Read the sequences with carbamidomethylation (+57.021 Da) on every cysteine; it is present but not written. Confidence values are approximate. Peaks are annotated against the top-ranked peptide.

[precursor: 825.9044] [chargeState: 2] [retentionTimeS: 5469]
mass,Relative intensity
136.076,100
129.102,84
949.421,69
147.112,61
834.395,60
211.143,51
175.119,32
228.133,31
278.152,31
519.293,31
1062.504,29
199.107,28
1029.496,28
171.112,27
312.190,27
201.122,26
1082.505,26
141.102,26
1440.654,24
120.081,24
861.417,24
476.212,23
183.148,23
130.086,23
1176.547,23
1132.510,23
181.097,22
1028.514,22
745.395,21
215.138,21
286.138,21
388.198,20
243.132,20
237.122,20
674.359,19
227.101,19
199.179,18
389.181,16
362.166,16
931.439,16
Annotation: 147.112 y1 +K, 278.152 y2 +M, 519.293 y4 +LQ, 834.395 y7 +GEE, 949.421 y8 +D, 1062.504 y9 +L, 1176.547 y10 +N, 1440.654 y12 +TY, 211.143 b2 +LP, 312.190 b3 +T, 1132.510 b10, 129.102 y1-H2O, 130.086 y1-NH3, 388.198 y3-H2O, 389.181 y3-NH3, 183.148 a2, 171.112 int PT-CO, 181.097 int PT-H2O, 199.107 int PT, 215.138 int EL-CO, 228.133 int NL, 243.132 int EL, 286.138 int LDG, 362.166 int PTY, 476.212 int PTYN, 136.076 imm. Y
ID: LPTYNLDGEELQMK
Match confidence: 99%
Mods: none
Formula: C72H115N17O25S
Mass error: -1.7 ppm
Bonds covered: 9 of 13
Observed mass: 1649.794 Da
Residues the ladder does not order: L1-P2, G8-E10, L11-Q12

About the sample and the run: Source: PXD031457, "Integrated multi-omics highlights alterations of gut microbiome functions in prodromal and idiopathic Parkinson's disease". The sample: organism: human gut metagenome; material: feces; clinical group: idiopathic REM sleep behaviour disorder. Digestion enzyme: trypsin. The mass spectrometer used for acquisition was Q Exactive HF.